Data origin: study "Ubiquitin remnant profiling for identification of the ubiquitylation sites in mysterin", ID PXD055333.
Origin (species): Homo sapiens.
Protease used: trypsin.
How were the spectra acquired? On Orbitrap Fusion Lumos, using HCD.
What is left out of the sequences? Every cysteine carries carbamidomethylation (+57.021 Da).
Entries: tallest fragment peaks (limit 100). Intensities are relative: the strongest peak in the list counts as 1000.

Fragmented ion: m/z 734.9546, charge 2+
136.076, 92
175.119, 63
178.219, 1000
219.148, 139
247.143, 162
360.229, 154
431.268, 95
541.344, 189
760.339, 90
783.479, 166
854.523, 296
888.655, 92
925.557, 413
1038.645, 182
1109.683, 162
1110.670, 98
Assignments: {"175.119": "y1 +R", "541.344": "y5", "783.479": "y6 +K[GG]", "854.523": "y7 +A", "925.557": "y8 +A", "1038.645": "y9 +L", "1109.683": "y10 +A", "247.143": "b2 +VF", "360.229": "b3 +L", "431.268": "b4 +A", "219.148": "a2"}
Sequence: VFLALAAK[GG]GPVLR, probability 0.99
Modified residues: a diglycine remnant of ubiquitin on K8
Mass error: +1.4 ppm
Matched intensity: 60%
Bond coverage: 8 of 12
Protein's organism: Homo sapiens
Precursor neutral mass: 1467.895 Da